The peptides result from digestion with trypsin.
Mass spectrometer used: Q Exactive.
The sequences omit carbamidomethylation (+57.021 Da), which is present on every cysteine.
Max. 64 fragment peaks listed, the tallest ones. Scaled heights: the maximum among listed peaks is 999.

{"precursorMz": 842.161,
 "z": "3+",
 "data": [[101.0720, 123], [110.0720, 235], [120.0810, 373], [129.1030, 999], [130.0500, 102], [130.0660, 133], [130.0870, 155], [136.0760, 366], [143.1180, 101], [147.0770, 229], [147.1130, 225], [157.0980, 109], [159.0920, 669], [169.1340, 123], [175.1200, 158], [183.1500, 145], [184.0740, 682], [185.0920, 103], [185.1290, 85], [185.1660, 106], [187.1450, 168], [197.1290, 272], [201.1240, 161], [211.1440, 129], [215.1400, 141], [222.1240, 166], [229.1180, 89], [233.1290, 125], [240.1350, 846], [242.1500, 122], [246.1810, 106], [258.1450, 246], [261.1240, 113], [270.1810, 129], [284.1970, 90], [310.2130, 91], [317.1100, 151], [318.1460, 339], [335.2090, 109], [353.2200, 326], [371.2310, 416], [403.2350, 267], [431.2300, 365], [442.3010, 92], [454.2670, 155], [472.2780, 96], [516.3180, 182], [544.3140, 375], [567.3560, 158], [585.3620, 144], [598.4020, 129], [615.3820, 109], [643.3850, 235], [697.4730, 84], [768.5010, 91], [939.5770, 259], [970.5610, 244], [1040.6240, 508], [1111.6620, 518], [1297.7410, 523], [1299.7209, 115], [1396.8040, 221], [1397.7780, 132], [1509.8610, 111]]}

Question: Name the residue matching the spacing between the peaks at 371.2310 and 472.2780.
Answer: Peak-to-peak difference 101.0470; matches threonine (T), residue mass 101.0477.

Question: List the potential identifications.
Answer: {"EKITLPYGLLVWATGNAVRPVVK": "99%"}

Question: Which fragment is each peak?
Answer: 129.1030: y1-H2O, 240.1350: b2-H2O, 159.0920: W immonium, 1297.7410: y12, 1111.6620: y11, 1040.6240: y10, 371.2310: b3, 544.3140: internal PYGLL, 136.0760: Y immonium, 431.2300: internal LPYG, 318.1460: internal PYG, 353.2200: b3-H2O, 197.1290: internal PV, 939.5770: y9, 258.1450: b2, 970.5610: y18^2+, 643.3850: internal PYGLLV, 147.1130: y1, 1396.8040: y13, 187.1450: internal IT-CO, 567.3560: b5-H2O, 130.0870: y1-NH3, 454.2670: b4-H2O, 183.1500: internal LP-CO, 585.3620: b5, 215.1400: internal IT, 598.4020: y5, 211.1440: internal LP, 233.1290: internal PY-CO, 169.1340: internal PV-CO, 261.1240: internal PY, 246.1810: y2, 472.2780: b4, 442.3010: y4, 768.5010: y7, 284.1970: internal GLL, 697.4730: y6

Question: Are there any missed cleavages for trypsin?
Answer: Yes, 1; the enzyme did not cut after K2.

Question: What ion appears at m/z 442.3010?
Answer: The signal at m/z 442.3010 corresponds to y4, namely the last 4 residues (PVVK), charge 1+.